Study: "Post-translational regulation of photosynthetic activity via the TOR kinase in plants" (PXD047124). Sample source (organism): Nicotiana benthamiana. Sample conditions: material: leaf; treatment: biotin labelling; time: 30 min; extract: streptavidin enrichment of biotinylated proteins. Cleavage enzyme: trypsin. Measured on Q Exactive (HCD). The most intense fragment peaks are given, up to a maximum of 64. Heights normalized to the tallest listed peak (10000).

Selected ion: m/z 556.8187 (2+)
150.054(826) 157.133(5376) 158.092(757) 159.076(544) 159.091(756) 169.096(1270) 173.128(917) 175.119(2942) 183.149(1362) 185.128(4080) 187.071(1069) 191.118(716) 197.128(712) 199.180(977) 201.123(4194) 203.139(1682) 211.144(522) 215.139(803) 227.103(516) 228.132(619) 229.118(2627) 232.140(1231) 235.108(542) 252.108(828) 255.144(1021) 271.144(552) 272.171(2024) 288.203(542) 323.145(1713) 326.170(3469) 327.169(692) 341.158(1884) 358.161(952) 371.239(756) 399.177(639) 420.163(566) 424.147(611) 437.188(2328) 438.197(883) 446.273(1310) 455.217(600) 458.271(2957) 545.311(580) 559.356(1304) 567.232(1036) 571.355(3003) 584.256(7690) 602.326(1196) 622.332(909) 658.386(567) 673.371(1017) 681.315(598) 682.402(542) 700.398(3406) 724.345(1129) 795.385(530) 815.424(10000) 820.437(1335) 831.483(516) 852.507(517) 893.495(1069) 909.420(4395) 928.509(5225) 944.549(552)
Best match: ALIDELSVPR
Confidence: 0.99
PTMs: none | Formula: C49H85N13O16 | Explained intensity: 40% | Cleavages seen: 8 of 9 | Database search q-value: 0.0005 | Precursor neutral mass: 1111.623 Da | Order not fixed by the main ion series: A1-L2
Annotation: 815.424 y7, 157.133 a2, 928.509 y8, 185.128 b2, 700.398 y6, 571.355 y5, 458.271 y4, 175.119 y1, 272.171 y2, 255.144 y2-NH3, 358.161 int(IDE), 158.092 y1-NH3, 371.239 y3